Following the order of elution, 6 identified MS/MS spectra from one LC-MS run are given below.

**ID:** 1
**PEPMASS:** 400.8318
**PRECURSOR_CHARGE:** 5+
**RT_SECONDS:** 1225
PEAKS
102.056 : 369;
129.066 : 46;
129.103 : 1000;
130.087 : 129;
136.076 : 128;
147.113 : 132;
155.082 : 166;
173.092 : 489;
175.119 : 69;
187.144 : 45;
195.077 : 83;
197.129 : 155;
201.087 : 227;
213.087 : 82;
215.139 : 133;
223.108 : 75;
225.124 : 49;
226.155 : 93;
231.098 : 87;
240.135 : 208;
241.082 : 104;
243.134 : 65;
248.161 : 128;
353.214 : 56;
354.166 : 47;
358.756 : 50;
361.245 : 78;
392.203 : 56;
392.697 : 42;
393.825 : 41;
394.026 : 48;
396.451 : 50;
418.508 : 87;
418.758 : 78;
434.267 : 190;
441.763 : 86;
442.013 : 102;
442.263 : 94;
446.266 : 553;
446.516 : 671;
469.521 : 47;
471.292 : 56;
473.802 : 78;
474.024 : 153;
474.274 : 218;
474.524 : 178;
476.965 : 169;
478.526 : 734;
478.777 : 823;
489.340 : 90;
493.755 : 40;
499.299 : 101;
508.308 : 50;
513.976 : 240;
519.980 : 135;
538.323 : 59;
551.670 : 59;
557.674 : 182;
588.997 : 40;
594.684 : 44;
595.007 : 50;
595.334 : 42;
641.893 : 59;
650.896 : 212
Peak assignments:
147.11	y1 +K
248.16	y2 +T
361.25	y3 +I
489.34	y4 +K
358.76	y6++ +KV
473.80	y8++ +TE
538.32	y9++ +E
650.90	y11++ +PK
434.27	y11+++
476.97	y12+++ +K
519.98	y13+++ +E
557.67	y14+++ +L
201.09	b2 +AE
129.10	y1-H2O
130.09	y1-NH3
641.89	y11-H2O++
173.09	a2
102.06	immonium E
Best match: AEELEKPKETEKVKITK
Match probability: 0.99
Mods: none
Chemical formula: C88H154N22O30
Cleavages seen: 12 of 16
From protein: Craniofacial development protein 1 (CFDP1, Q9UEE9)

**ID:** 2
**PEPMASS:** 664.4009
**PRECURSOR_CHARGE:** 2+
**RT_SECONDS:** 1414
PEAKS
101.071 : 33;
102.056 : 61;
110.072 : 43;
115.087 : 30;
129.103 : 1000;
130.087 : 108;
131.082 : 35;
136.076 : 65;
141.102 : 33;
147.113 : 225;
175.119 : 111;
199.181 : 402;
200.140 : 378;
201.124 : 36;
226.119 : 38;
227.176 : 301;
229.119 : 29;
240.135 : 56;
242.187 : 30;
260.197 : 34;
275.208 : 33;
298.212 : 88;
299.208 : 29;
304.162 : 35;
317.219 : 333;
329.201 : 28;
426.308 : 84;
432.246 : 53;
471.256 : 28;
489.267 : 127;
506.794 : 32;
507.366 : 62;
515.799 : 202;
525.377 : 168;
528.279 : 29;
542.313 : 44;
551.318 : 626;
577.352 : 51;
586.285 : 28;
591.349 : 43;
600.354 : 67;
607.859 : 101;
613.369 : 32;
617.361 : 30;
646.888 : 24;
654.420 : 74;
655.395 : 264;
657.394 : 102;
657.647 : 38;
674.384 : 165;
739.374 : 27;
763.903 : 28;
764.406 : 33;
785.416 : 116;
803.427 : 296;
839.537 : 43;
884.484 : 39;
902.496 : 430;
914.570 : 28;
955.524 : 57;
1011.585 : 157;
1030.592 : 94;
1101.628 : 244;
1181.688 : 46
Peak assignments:
147.11	y1 +K
260.20	y2 +I
317.22	y3 +G
432.25	y4 +N(deam)
489.27	y5 +G
617.36	y6 +K
674.38	y7 +G
803.43	y8 +E
902.50	y9 +V
1030.59	y10 +K
515.80	y10++
1101.63	y11 +A
551.32	y11++
607.86	y12++ +I
227.18	b2 +LI
298.21	b3 +A
426.31	b4 +K
525.38	b5 +V
654.42	b6 +E
839.54	b8 +GK
1011.59	b10 +GN(deam)
1181.69	b12 +GI
591.35	b12++
129.10	y1-H2O
130.09	y1-NH3
242.19	y2-H2O
299.21	y3-H2O
785.42	y8-H2O
884.48	y9-H2O
506.79	y10-H2O++
542.31	y11-H2O++
507.37	b5-H2O
199.18	a2
655.40	precursor-H2O++
200.14	internal-AK
201.12	internal-VE-CO
229.12	internal-VE
102.06	immonium E
Best match: LIAKVEGKGN(deam)GIK
Match probability: 0.99
Mods: deamidation on N10
Chemical formula: C59H106N16O18
Cleavages seen: 12 of 12
From protein: Eukaryotic translation initiation factor 5 (EIF5, P55010)

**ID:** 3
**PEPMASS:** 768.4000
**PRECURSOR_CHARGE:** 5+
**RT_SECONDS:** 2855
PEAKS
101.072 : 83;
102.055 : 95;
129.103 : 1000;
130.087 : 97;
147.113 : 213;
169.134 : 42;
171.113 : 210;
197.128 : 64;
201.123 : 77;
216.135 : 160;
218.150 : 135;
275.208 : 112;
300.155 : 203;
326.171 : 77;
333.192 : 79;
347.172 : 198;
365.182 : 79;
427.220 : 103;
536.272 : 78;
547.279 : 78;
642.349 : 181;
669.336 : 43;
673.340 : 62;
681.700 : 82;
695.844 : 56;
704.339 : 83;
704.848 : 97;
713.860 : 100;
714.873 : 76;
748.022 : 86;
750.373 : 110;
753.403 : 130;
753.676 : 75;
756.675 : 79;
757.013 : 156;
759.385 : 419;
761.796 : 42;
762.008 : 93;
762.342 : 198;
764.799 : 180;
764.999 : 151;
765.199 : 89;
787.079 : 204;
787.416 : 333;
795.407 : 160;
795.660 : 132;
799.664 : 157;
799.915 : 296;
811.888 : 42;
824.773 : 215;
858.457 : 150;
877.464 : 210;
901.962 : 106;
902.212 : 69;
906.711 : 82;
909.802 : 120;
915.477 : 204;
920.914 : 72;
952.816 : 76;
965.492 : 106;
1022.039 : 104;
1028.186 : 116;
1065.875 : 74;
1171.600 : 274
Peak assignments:
147.11	y1 +K
218.15	y2 +A
1022.04	y18++
681.70	y18+++
753.40	y20+++ +SQ
787.08	y21+++ +T
824.77	y22+++ +L
858.46	y23+++ +T
877.46	y24+++ +G
915.48	y25+++ +N
1065.88	y29+++
216.14	b2 +SK
642.35	b6
965.49	b9 +PPE
547.28	b10++ +Q
759.39	b21+++
129.10	y1-H2O
130.09	y1-NH3
201.12	y2-NH3
1171.60	y21-NH3++
764.80	precursor-NH3^5
326.17	internal-PVE
427.22	internal-PVET
101.07	immonium Q
102.06	immonium E
765.00	precursor-NH3^5 iso1
765.20	precursor-NH3^5 iso2
787.42	y21+++ iso1
Best match: SKPVETPPEQNGTLTSQPNNRLKEAISTSKEQEAK as its M+1 isotope
Match probability: 0.85
Mods: none
Chemical formula: C161H270N48O60
Cleavages seen: 13 of 34
From protein: Synaptosomal-associated protein 29 (SNAP29, O95721)

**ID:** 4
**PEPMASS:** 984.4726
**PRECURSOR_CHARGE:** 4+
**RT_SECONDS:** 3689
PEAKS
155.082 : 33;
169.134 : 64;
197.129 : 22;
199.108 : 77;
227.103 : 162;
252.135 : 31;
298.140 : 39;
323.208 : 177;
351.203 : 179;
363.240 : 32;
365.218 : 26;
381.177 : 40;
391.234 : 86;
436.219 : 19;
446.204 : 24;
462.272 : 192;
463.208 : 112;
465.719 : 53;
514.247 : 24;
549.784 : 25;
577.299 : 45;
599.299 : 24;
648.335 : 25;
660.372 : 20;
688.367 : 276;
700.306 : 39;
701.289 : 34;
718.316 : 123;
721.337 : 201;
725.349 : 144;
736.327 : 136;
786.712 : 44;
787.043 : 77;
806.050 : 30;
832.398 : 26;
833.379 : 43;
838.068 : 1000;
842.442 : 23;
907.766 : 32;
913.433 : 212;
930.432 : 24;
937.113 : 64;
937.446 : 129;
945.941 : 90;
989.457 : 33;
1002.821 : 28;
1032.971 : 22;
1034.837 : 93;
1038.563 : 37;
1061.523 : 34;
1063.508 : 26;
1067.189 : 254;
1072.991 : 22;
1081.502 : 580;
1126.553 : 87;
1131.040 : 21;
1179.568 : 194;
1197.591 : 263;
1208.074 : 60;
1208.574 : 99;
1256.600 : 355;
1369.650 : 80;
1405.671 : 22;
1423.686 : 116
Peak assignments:
463.21	y3 +QC(cam)R
725.35	y11++
945.94	y15++
989.46	y16++ +S
1032.97	y17++ +S
1081.50	y18++ +P
721.34	y18+++
1131.04	y19++ +V
1179.57	y20++ +P
786.71	y20+++
1208.07	y21++ +G
1256.60	y22++ +P
838.07	y22+++
1369.65	y24++ +PE
913.43	y24+++
937.11	y25+++ +A
1034.84	y28+++ +PPV
1067.19	y29+++ +P
736.33	b8
833.38	b9 +P
930.43	b10 +P
1126.55	b12 +PV
1197.59	b13 +A
1423.69	b15 +PE
1072.99	y18-NH3++
446.20	b5-H2O
718.32	b8-H2O
1405.67	b15-H2O
155.08	internal-PG
169.13	internal-PV-CO
197.13	internal-PV
199.11	internal-PT
227.10	internal-PE
252.14	internal-PGP
298.14	internal-APE
351.20	internal-PGPV
365.22	internal-PPVA
381.18	internal-PEPG
391.23	internal-PPPV
462.27	internal-PPPVA
577.30	internal-PEPGPV
787.04	y20+++ iso1
937.45	y25+++ iso1
1208.57	y21++ iso1
Best match: YGGSVGSQPPPVAPEPGPVPSSPSQEPPTKREYDQC(cam)R
Match probability: 0.90
Mods: carbamidomethylation on C36
Chemical formula: C170H260N48O58S
Cleavages seen: 15 of 36
From protein: UBX domain-containing protein 1 (UBXN1, Q04323)

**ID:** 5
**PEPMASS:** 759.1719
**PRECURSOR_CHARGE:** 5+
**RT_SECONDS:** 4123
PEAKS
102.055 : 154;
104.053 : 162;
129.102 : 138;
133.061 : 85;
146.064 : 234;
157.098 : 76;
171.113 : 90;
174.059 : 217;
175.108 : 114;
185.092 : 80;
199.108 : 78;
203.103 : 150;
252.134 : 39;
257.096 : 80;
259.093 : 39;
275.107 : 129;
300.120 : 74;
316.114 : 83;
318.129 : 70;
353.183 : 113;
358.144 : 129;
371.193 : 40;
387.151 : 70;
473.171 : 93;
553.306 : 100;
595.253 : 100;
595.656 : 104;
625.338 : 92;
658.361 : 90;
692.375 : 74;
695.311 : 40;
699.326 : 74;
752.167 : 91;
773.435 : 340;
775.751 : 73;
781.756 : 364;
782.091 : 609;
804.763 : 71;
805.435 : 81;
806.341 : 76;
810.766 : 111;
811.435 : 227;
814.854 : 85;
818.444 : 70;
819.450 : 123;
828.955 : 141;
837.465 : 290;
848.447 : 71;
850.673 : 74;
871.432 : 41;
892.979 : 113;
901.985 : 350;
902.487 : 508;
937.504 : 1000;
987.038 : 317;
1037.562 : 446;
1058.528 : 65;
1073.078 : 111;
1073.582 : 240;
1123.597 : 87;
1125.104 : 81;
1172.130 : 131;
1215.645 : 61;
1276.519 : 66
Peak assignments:
773.44	y14++
837.47	y15++ +Q
901.99	y16++ +E
937.50	y17++ +A
625.34	y17+++
987.04	y18++ +V
658.36	y18+++
1037.56	y19++ +T
1073.08	y20++ +A
1123.60	y21++ +T
1172.13	y22++ +P
781.76	y22+++
1215.65	y23++ +S
810.77	y23+++
174.06	b1 +(ac)-M
275.11	b2 +T
129.10	y1-H2O
828.96	y15-NH3++
892.98	y16-H2O++
257.10	b2-H2O
358.14	b3-H2O
473.17	b4-H2O
146.06	a1
157.10	internal-GV
171.11	internal-VA
175.11	internal-TT-CO
185.09	internal-SP
199.11	internal-PT
203.10	internal-TT
259.09	internal-EE
300.12	internal-TTD-H2O
318.13	internal-TTD
371.19	internal-PTAT
102.06	immonium E
104.05	immonium M
782.09	y22+++ iso1
902.49	y16++ iso1
1073.58	y20++ iso1
Best match: (ac)-MTTDEGAKNNEESPTATVAEQGEDITSKKDRGVLK
Match probability: 0.90
Mods: acetylation on the N-terminus
Chemical formula: C155H259N45O63S
Cleavages seen: 12 of 34
From protein: Peptidyl-prolyl cis-trans isomerase FKBP5 (FKBP5, Q13451)

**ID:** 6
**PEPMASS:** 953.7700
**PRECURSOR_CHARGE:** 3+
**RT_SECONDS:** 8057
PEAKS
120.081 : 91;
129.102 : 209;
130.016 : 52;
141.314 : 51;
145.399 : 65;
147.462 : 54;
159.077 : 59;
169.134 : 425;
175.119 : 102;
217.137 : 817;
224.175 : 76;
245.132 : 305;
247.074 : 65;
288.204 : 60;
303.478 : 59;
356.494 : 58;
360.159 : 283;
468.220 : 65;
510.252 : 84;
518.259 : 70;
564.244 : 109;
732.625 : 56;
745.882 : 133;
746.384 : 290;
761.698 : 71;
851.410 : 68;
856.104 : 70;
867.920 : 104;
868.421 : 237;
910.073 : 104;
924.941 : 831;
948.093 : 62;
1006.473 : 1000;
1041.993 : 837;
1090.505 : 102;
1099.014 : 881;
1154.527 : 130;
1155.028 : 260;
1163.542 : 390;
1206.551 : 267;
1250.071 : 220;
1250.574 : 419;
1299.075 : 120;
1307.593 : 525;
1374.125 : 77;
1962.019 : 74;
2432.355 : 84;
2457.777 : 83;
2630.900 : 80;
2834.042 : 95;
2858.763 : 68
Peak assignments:
175.12	y1 +R
564.24	y4 +EME
510.25	y8++
745.88	y13++
867.92	y15++ +ED
924.94	y16++ +N
1006.47	y17++ +Y
1041.99	y18++ +A
1099.01	y19++ +N
1206.55	y21++ +SQ
1250.07	y22++ +S
1307.59	y23++ +D
245.13	b2 +IM
360.16	b3 +D
1154.53	y20-NH3++
1299.08	y23-NH3++
217.14	a2
159.08	internal-SA
247.07	internal-MD
746.38	y13++ iso1
868.42	y15++ iso1
1155.03	y20-NH3++ iso1
1250.57	y22++ iso1
Best match: IMDSSQNAYNEDTSALVARLDEMER as its M+1 isotope
Match probability: 0.90
Mods: none
Chemical formula: C116H188N34O46S2
Cleavages seen: 12 of 24
From protein: DNA replication complex GINS protein PSF3 (GINS3, Q9BRX5)

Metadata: The sample was taken from Homo sapiens. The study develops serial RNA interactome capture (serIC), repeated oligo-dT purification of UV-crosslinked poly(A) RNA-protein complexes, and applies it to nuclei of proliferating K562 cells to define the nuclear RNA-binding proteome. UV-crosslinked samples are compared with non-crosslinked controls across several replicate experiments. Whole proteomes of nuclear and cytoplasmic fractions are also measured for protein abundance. Recorded for this sample: strain: K562; material: cytoplasmic fraction; extract: total protein; method: nanoLC-MS/MS Q Exactive Plus, data-dependent. The proteins underwent trypsin digestion. The method of fragmentation was HCD.